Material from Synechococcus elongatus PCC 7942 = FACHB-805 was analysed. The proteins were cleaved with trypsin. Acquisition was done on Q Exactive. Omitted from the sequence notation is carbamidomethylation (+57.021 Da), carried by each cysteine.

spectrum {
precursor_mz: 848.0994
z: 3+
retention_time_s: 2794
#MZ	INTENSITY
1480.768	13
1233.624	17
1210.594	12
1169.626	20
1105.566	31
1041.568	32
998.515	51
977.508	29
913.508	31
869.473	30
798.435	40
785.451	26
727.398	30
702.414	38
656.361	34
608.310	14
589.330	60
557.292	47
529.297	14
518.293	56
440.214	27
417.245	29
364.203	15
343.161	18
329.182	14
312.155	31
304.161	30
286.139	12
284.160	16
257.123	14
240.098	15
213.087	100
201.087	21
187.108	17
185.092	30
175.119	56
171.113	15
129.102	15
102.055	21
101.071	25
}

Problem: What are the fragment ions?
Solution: 175.119 (y1 +R), 304.161 (y2 +E), 417.245 (y3 +L), 518.293 (y4 +T), 589.330 (y5 +A), 702.414 (y6 +L), 977.508 (y8 +QM(+15.99)), 1105.566 (y9 +Q), 1233.624 (y10 +Q), 557.292 (b5), 656.361 (b6 +V), 727.398 (b7 +A), 364.203 (b7 2+), 798.435 (b8 +A), 869.473 (b9 +A), 998.515 (b10 +E), 1210.594 (b12 +PD), 785.451 (y7-CH4SO), 913.508 (y8-CH4SO), 1041.568 (y9-CH4SO), 1169.626 (y10-CH4SO), 608.310 (y10-H2O 2+), 1480.768 (y13-CH4SO), 185.092 (b3-H2O 2+), 440.214 (b4-H2O), 529.297 (a5), 171.113 (internal-AV), 201.087 (internal-EA), 213.087 (internal-PD), 257.123 (internal-QQ), 312.155 (internal-PDV), 343.161 (internal-DVQ), 101.071 (imm Q), 102.055 (imm E)

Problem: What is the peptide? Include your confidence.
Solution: KEEAVVAAAEPDVQQQM(+15.99)LATLER
Probability: 99%

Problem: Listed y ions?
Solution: y1, y2, y3, y4, y5, y6, y8, y9 and y10.

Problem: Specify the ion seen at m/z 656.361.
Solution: m/z 656.361 is labelled b6, which refers to the first 6 residues (KEEAVV), charge 1+.

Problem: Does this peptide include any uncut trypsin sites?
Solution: 1, namely after K1.

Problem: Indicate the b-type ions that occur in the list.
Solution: b5, b6, b7, b8, b9, b10 and b12.